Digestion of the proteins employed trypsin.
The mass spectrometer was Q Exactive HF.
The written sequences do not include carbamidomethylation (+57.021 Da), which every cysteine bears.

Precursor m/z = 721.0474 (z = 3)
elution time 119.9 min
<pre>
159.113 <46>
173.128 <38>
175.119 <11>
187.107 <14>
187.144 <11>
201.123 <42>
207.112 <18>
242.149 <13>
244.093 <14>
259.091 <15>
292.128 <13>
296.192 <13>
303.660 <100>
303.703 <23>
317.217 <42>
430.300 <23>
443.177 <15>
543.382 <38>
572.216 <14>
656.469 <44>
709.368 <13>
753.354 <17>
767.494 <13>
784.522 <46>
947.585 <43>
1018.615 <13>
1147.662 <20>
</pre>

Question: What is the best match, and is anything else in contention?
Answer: VTIEEPSEEEAYQILLGLK
Probability correct: 99%
Close rivals: -

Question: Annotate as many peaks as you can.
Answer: y3^2 = 159.113; a2 = 173.128; b2 = 201.123; internal QI = 242.149; internal EE = 259.091; internal YQ = 292.128; b3-H2O = 296.192; y3 = 317.217; y4 = 430.300; internal EEPS = 443.177; y5 = 543.382; internal PSEEE = 572.216; y6 = 656.469; y7-NH3 = 767.494; y7 = 784.522; y8 = 947.585; y9 = 1018.615; y10 = 1147.662

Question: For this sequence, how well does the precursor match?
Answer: That is an error of +0.1 ppm, since the calculated m/z is 721.0473.